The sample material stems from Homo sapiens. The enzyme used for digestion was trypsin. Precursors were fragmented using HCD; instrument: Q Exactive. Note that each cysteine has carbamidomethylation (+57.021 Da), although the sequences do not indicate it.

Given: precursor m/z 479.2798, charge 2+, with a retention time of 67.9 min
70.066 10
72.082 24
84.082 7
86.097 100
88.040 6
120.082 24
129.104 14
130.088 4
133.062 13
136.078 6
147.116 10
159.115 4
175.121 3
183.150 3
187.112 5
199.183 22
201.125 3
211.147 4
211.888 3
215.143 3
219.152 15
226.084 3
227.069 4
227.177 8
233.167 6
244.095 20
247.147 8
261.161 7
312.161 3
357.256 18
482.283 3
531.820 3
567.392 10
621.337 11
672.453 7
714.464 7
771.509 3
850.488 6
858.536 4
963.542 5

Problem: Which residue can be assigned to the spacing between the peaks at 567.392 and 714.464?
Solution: Peak-to-peak difference 147.072; matches phenylalanine (F), residue mass 147.068.

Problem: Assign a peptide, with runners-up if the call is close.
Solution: {"DQFPLPLK": "98%"}

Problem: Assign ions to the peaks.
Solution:
86.097,immonium L/I
120.082,immonium F
244.095,b2
357.256,y3
129.104,y1-H2O
147.116,y1
70.066,immonium P
567.392,y5
714.464,y6
84.082,immonium K-NH3
88.040,a1
130.088,y1-NH3
227.069,b2-NH3
211.147,int(PL)
183.150,int(PL-CO)
226.084,b2-H2O

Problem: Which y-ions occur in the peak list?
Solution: y1, y3, y5 and y6.

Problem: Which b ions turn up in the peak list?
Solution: b2.

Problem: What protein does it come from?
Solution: Transportin-1 (TNPO1, Q92973), residues 882 to 889.